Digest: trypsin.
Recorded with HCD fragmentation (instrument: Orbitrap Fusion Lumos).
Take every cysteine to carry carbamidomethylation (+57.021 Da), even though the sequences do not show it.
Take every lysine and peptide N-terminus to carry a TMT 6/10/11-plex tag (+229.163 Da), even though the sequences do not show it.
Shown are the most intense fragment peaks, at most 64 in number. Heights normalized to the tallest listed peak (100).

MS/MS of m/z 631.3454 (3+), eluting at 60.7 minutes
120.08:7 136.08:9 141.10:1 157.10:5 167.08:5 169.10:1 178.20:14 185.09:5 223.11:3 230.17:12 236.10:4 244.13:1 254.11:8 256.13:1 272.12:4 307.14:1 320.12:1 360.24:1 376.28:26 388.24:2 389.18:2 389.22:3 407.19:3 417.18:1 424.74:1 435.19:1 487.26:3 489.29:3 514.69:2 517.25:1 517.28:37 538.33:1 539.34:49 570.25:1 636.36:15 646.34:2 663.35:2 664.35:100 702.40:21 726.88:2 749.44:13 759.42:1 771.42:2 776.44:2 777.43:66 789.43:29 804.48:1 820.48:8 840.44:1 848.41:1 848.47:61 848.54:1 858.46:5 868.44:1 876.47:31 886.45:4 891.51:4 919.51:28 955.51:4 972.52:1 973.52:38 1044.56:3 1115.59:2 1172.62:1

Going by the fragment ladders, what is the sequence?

The precursor has m/z 631.3454 and charge 3+, which gives a neutral mass of 1891.014 Da.

From the C-terminus, the y series, with water plus one proton (19.018) as its origin:
y1 376.28: +357.26 = K(+229.16)
y2 539.34: +163.06 = Y
y3 702.40: +163.06 = Y
y4 789.43: +87.03 = S
y5 876.47: +87.04 = S
y6 973.52: +97.05 = P
y7 1044.56: +71.04 = A
y8 1115.59: +71.03 = A
MH+ minus the last y ion: 776.43 = an open gap

Reading the b ions from the N-terminus, with a proton (1.007) as the start:
b2 388.24: +387.23 = a gap, perhaps A + S, or G + T, after taking off the terminal +229.16
b3 517.28: +129.04 = E
b4 664.35: +147.07 = F
b5 777.43: +113.08 = L/I
b6 848.47: +71.04 = A
b7 919.51: +71.04 = A

Sequence with mass gaps: [387.23]EFLAAPSSYYK. Leu and Ile weigh the same, so both are written L.

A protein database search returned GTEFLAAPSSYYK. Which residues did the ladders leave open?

387.23 Da is (tmt)-GT, whose residues add up to 387.232.
Peptide mass: 1891.013 Da (calculated).

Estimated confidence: 0.99
Peak assignments: 120.08 [imm. F], 136.08 [imm. Y], 141.10 [internal AP-CO], 157.10 [internal PS-CO], 167.08 [internal PS-H2O], 169.10 [internal AP], 185.09 [internal PS], 230.17 [whole tag], 254.11 [internal PSS-H2O], 256.13 [internal APS], 272.12 [internal PSS], 360.24 [a2], 376.28 [y1], 388.24 [b2], 435.19 [internal PSSY], 487.26 [y6 2+], 489.29 [a3], 517.28 [b3], 539.34 [y2], 636.36 [a4], 646.34 [b4-H2O], 664.35 [b4], 702.40 [y3], 749.44 [a5], 759.42 [b5-H2O], 771.42 [y4-H2O], 777.43 [b5], 789.43 [y4], 820.48 [a6], 848.47 [b6], 858.46 [y5-H2O], 876.47 [y5], 891.51 [a7], 919.51 [b7], 955.51 [y6-H2O], 973.52 [y6], 1044.56 [y7], 1115.59 [y8], 1172.62 [b10-H2O]